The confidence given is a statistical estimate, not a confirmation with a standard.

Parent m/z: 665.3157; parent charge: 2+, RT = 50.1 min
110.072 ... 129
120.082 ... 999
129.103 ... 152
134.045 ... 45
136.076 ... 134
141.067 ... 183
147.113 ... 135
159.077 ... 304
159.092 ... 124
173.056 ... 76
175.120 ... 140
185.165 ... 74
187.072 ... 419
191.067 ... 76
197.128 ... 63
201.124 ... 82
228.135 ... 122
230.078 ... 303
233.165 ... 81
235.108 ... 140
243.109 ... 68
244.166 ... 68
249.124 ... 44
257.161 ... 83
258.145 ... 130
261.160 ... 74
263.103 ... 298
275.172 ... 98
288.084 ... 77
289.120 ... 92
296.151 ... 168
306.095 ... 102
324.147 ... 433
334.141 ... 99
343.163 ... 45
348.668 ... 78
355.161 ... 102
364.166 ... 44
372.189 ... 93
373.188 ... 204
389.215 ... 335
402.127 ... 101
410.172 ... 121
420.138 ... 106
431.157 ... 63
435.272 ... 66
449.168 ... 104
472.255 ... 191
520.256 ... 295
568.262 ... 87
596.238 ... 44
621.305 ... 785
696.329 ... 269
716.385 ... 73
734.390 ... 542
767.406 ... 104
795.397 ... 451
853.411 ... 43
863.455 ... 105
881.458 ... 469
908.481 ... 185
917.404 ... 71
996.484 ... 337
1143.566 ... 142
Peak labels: 120.082 imm F; 129.103 y1-H2O; 147.113 y1; 159.077 a2; 187.072 b2; 233.165 int. FL-CO; 235.108 int. FD-CO; 243.109 int. NQ; 257.161 y2-H2O; 258.145 y2-NH3; 261.160 int. FL; 263.103 int. FD; 275.172 y2; 334.141 b3; 372.189 y3-NH3; 389.215 y3; 410.172 int. FDF; 431.157 b4-H2O; 449.168 b4; 520.256 y4; 596.238 b5; 621.305 y5; 716.385 y6-H2O; 734.390 y6; 863.455 y7-H2O; 881.458 y7; 996.484 y8
ID: GEFDFLTMNQK
Estimated probability: 0.99
Modified residues: none
Mass error: +7.3 ppm
Matched intensity: 57%
Backbone bonds with an ion: 9 of 10
Protein match: Stabilizer of axonemal microtubules 5 (SAXO5, Q8NA69)
Location: 402-412
Organism: Homo sapiens
Precursor neutral mass: 1328.617 Da

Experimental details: Sampled organism(s): Homo sapiens. MS/MS fragmentation: HCD.